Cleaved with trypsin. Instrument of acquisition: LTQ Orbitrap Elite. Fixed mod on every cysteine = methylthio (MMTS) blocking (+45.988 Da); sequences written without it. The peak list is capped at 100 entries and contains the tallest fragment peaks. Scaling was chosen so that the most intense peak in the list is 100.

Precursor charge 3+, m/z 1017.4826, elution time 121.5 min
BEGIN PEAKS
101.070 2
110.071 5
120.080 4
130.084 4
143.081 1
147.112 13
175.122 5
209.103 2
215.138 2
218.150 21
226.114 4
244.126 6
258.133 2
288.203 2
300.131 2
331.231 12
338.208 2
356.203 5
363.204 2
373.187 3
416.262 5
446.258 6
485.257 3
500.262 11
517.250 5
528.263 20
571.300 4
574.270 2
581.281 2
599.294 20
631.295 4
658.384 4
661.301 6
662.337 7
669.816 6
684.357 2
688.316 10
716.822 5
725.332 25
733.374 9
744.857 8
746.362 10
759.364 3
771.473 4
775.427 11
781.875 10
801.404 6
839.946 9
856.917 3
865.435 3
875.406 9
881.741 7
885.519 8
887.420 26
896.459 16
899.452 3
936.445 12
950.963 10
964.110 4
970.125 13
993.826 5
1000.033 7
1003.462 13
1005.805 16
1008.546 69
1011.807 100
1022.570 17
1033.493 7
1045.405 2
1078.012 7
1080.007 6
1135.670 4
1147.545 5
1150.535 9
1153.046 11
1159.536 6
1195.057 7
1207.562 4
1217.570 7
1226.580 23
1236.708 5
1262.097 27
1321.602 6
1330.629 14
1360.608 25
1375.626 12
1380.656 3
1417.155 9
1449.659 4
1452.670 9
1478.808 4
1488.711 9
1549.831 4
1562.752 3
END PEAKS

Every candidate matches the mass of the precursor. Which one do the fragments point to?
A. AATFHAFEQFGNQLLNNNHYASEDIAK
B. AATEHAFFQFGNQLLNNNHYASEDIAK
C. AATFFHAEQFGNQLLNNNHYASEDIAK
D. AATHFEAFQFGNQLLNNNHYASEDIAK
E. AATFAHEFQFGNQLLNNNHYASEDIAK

A, peptide AATFHAFEQFGNQLLNNNHYASEDIAK. Matching b and y ions: 43 for A, 36 for B, 39 for C, 38 for D and 39 for E.

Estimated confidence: firm
Interpreted peaks: {"imm Q": 101.070, "imm H": 110.071, "imm F": 120.080, "y1-NH3": 130.084, "b2": 143.081, "y1": 147.112, "HA internal": 209.103, "y2": 218.150, "b3": 244.126, "GNQ internal": 300.131, "y3": 331.231, "b4-H2O": 373.187, "y4": 446.258, "a5": 500.262, "y9++": 517.250, "b5": 528.263, "a6": 571.300, "y10++": 574.270, "b6-H2O": 581.281, "b6": 599.294, "y11++": 631.295, "b12++": 661.301, "y6": 662.337, "y12++": 688.316, "b13-NH3++": 716.822, "b13++": 725.332, "y7": 733.374, "y13++": 744.857, "b7": 746.362, "b14++": 781.875, "y14++": 801.404, "y15-NH3++": 856.917, "y15++": 865.435, "b8": 875.406, "y24+++": 936.445, "y17++": 950.963, "y25+++": 970.125, "b9": 1003.462, "p-NH3+++": 1011.807, "y9": 1033.493, "b19++": 1078.012, "y19-NH3++": 1080.007, "y10": 1147.545, "b10": 1150.535, "y20++": 1153.046, "b20++": 1159.536, "b21++": 1195.057, "b11": 1207.562, "y21-H2O++": 1217.570, "y21++": 1226.580, "y22++": 1262.097, "b12": 1321.602, "y23++": 1330.629, "b24++": 1360.608, "y12": 1375.626, "b25++": 1417.155, "b13": 1449.659, "b26++": 1452.670, "y13": 1488.711, "b14": 1562.752}
Another precursor seems to contribute: ELLEAQNTIHNLEIQLR (2+), giving y2 288.203, y3 416.262, b4 485.257, y5 658.384, b6 684.357, y6 771.473, y7 885.519, b8 899.452, y8 1022.570, y10 1236.708, y12 1478.808